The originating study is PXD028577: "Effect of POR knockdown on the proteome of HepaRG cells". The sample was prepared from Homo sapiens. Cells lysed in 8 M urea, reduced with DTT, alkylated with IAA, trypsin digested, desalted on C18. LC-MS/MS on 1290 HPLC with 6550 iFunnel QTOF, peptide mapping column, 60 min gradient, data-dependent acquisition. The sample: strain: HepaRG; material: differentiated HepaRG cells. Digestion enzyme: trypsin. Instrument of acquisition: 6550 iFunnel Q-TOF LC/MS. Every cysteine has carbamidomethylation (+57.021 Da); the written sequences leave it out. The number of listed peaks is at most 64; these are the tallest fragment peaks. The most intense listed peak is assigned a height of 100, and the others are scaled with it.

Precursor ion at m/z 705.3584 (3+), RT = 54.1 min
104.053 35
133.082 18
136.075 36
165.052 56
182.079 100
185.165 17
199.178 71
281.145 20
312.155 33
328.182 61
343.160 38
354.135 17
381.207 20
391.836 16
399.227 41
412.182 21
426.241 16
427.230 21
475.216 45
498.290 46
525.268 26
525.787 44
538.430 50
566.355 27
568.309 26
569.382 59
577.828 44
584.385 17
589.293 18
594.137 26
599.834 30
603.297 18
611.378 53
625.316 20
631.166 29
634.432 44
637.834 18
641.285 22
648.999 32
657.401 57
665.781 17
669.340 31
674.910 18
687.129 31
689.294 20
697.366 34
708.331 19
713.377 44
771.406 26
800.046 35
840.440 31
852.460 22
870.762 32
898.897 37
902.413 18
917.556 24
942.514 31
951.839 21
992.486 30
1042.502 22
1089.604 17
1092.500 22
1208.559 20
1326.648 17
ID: VDIVAINDPFIDLNYMVY
ID confidence: fairly high
Calculated monoisotopic mass: 2113.0442 Da | Mass error: +4.3 ppm | Explained intensity: 23% | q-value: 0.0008
Peak assignments:
  104.053 immonium M
  136.075 immonium Y
  182.079 y1+
  281.145 y2+
  328.182 b3+
  343.160 int(IND)
  412.182 y3+
  498.290 b5+
  611.378 b6+
  689.294 y5+
  840.440 b8+